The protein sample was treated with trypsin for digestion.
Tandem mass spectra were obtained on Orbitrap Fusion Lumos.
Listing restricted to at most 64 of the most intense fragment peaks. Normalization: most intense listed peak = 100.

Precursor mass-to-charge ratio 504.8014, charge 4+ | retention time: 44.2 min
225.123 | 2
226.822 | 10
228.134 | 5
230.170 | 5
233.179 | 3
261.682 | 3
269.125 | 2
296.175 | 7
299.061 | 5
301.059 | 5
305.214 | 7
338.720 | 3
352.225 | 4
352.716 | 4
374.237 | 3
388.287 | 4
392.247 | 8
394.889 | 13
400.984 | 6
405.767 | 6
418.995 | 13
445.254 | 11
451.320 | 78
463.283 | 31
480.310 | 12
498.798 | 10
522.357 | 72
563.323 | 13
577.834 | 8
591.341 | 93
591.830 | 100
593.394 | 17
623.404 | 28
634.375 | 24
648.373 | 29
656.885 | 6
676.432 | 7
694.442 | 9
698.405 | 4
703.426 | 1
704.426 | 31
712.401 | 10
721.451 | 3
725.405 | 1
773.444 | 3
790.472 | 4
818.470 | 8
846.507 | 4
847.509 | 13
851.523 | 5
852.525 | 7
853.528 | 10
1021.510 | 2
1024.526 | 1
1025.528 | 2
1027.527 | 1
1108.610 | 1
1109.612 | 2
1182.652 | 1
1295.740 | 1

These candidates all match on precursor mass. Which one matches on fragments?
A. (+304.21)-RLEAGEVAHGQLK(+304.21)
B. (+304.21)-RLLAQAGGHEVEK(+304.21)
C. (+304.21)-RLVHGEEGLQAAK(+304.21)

(+304.21)-RLVHGEEGLQAAK(+304.21), choice C.

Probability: 99%
Fragment matches: b8^2 = 591.830; y1 = 451.320; y2 = 522.357; y4-NH3 = 704.426; b9^2 = 648.373; y3 = 593.394; b7^2 = 563.323; b8^3 = 394.889; b6^2 = 498.798; b10^2 = 712.401; tag ion = 305.214; b4^2 = 405.767; y4-NH3^2 = 352.716; y2^2 = 261.682; y4 = 721.451; b8 = 1182.652; b7-NH3 = 1108.610; b9 = 1295.740